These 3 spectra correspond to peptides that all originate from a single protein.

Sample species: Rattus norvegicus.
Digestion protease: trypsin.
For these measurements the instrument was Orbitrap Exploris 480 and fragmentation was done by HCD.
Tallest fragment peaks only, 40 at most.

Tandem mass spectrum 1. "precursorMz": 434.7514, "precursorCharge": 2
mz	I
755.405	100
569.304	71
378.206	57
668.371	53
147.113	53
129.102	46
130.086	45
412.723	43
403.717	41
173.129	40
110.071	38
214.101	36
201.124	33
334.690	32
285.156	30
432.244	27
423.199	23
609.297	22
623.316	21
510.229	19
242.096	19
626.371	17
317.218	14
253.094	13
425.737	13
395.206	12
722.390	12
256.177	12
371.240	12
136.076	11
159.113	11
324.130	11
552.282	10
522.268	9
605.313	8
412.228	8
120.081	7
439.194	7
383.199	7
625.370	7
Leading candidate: LSVHDAVK
Confidence: 0.99
Alternative assignments: none in contention
Fragment matches: 110.071: imm H, 129.102: y1-H2O, 130.086: y1-NH3, 147.113: y1, 173.129: a2, 201.124: b2, 253.094: internal HD, 285.156: y5++, 317.218: y3, 324.130: internal HDA, 334.690: y6++, 378.206: y7++, 423.199: internal VHDA, 425.737: p-H2O++, 432.244: y4, 439.194: internal SVHD, 552.282: b5, 569.304: y5, 623.316: b6, 668.371: y6, 722.390: b7, 755.405: y7

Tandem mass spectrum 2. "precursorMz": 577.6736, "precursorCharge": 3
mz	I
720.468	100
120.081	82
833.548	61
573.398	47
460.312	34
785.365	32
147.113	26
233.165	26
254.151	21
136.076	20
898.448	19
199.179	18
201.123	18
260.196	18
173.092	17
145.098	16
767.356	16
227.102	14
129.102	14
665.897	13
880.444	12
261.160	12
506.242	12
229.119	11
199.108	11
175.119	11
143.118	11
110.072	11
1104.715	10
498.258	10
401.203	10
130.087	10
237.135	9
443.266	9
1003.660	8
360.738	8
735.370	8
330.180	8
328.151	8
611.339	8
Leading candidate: ATVEPETGLLFLSLLK
Confidence: 0.99
Alternative assignments: none in contention
Fragment matches: 120.081: imm F, 129.102: y1-H2O, 130.087: y1-NH3, 145.098: a2, 147.113: y1, 173.092: b2, 199.108: internal EP-CO, 201.123: internal TV, 227.102: internal EP, 229.119: internal VE, 233.165: internal LF-CO, 254.151: b3-H2O, 260.196: y2, 261.160: internal LF, 328.151: internal PET, 360.738: y6++, 401.203: b4, 460.312: y4, 498.258: b5, 573.398: y5, 611.339: internal PETGLL, 665.897: y12++, 720.468: y6, 767.356: b8-H2O, 785.365: b8, 833.548: y7, 880.444: b9-H2O, 898.448: b9, 1003.660: y9, 1104.715: y10

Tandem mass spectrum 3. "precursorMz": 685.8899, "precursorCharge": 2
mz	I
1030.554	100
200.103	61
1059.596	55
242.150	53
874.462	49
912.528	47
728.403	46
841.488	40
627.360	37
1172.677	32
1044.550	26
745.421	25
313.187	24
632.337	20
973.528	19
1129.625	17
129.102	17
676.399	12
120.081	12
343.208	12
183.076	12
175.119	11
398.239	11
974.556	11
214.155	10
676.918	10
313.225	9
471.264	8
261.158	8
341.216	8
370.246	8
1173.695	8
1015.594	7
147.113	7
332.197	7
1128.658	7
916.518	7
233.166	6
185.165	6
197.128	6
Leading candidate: AGLVGVELSEQLR
Confidence: 0.99
Alternative assignments: none in contention
Fragment matches: 175.119: y1, 214.155: a3, 242.150: b3, 313.225: a4, 341.216: b4, 370.246: a5, 398.239: b5, 632.337: y5, 745.421: y6, 874.462: y7, 973.528: y8, 1030.554: y9, 1129.625: y10

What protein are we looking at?
Epiplakin 1 (Eppk1, A0A8I6AHY5).